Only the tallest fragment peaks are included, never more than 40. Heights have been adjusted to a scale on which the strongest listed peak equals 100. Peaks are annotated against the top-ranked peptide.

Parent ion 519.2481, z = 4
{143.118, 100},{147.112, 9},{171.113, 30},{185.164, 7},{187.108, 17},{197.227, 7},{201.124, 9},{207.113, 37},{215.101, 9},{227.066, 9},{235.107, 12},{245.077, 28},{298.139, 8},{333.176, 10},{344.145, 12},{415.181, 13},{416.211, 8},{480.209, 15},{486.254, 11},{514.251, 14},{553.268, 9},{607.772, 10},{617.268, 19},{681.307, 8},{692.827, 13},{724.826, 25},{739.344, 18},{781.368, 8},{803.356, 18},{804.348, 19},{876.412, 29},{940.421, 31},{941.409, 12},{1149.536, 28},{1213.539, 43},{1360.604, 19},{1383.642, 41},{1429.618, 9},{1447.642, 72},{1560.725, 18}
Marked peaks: y1 +K at 147.112 | y3 +GE at 333.176 | y4 +M(+15.99) at 480.209 | y5 +H at 617.268 | y6 +W at 803.356 | y10 at 1213.539 | y11 +F at 1360.604 | y12 +S at 1447.642 | y13 +I at 1560.725 | b2 +GL at 171.113 | b4 +ED at 415.181 | b5 +V at 514.251 | y4-CH4SO at 416.211 | y5-CH4SO at 553.268 | y7-CH4SO at 876.412 | y10-CH4SO at 1149.536 | y12-CH4SO at 1383.642 | y12-H2O at 1429.618 | a2 at 143.118 | a5 at 486.254 | SV internal at 187.108 | IS internal at 201.124 | SF-CO internal at 207.113 | DV internal at 215.101 | ED-H2O internal at 227.066 | SF internal at 235.107 | ED internal at 245.077 | EDV internal at 344.145
ID: GLEDVISFSSVHWHM(+15.99)GEK - 99%
Modifications: oxidation on M15 | Calculated mass: 2072.9626 Da | Error: +0.3 ppm | Explained intensity: 80% | Cleavages seen: 11 of 17 | Source protein: Glutathione S-transferase omega-like 2 (SMACR_01776, A0A8S9A670) | Precursor neutral mass: 2072.963 Da | Order not shown by the fragments: G1-L2, E3-D4, S9-H12, G16-E17

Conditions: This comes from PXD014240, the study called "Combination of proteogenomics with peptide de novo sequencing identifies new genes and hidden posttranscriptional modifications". Source organism: Sordaria macrospora. Conditions of this sample: strain: R19027 (wild type); genotype: wild type; genome: PRJNA391581; material: mycelium; time: 7 days; medium: BMM liquid medium; method: trypsin digestion, pH 8. The protein sample was treated with trypsin for digestion.